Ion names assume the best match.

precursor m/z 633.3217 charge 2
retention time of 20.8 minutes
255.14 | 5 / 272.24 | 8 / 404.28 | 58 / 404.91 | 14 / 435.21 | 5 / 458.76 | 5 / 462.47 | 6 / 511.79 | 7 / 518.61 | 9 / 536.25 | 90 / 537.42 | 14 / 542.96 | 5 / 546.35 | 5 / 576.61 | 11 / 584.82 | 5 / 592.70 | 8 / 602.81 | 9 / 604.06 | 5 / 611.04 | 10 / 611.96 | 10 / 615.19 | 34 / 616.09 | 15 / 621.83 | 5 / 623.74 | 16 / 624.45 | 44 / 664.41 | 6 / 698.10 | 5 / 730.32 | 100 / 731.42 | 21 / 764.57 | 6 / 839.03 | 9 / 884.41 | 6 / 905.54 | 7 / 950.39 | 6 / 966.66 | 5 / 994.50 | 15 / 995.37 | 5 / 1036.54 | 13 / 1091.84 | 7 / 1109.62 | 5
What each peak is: 272.24 -> y2 +PR, 435.21 -> y3 +Y, 536.25 -> y4 +T, 404.28 -> y6++ +RD, 615.19 -> b5, 730.32 -> b6 +D, 994.50 -> b8 +TY, 255.14 -> y2-NH3, 905.54 -> y7-NH3, 1036.54 -> y8-NH3, 624.45 -> precursor-H2O++, 537.42 -> y4 13C, 616.09 -> b5 13C, 731.42 -> b6 13C, 995.37 -> b8 13C
Top candidate: VIMDRDTYPR
Probability correct: 99%
Modifications: none | Calculated monoisotopic mass: 1264.6234 Da | Intensity explained: 70% | Bonds covered: 5 of 9 | Residues whose order the peaks leave open: V1-D4, P9-R10

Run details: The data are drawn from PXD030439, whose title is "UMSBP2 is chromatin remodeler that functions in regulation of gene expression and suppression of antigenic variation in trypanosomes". The sample comes from Trypanosoma brucei. Experimental condition: material: cell lysate; treatment: affinity pull-down with TbUMSBP2 bait; extract: high-salt eluate, SDS-PAGE gel band, tryptic digest. The protein sample was treated with trypsin for digestion. Data were collected with CID fragmentation on LTQ Orbitrap. Fragments were measured at unit resolution, so match them within 0.5 m/z.